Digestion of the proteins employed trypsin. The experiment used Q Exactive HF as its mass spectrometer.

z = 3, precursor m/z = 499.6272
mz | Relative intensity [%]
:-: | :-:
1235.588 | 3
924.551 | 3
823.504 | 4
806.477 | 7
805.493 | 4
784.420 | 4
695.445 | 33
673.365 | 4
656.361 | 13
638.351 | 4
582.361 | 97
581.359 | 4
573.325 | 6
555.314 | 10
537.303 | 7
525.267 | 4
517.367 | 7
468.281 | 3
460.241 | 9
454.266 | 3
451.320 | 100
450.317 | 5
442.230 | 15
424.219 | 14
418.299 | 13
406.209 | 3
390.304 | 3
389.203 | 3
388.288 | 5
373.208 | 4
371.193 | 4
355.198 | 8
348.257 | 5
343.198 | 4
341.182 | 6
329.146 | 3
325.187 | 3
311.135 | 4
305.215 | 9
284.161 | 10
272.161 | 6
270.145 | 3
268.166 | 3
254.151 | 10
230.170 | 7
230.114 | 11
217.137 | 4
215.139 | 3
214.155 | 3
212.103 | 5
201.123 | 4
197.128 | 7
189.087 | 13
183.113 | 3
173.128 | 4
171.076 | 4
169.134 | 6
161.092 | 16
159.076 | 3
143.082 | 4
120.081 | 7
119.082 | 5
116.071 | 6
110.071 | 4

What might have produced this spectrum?
TSLSALTQLMK(+304.21) [99%]

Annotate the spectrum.
159.076 is internal SA | 161.092 is a2 | 171.076 is b2-H2O | 173.128 is internal SL-CO | 183.113 is internal SL-H2O | 189.087 is b2 | 197.128 is internal LT-H2O | 201.123 is internal SL | 212.103 is internal TQ-H2O | 215.139 is internal LT | 230.114 is internal TQ | 254.151 is internal LSA-H2O | 272.161 is internal LSA | 284.161 is b3-H2O | 305.215 is whole tag | 325.187 is internal LTQ-H2O | 343.198 is internal LTQ | 371.193 is b4-H2O | 373.208 is internal SALT | 389.203 is b4 | 442.230 is b5-H2O | 451.320 is y1 | 454.266 is y5-NH3²⁺ | 460.241 is b5 | 555.314 is b6-H2O | 573.325 is b6 | 582.361 is y2 | 656.361 is b7-H2O | 695.445 is y3 | 784.420 is b8-H2O | 805.493 is y4-H2O | 806.477 is y4-NH3 | 823.504 is y4 | 924.551 is y5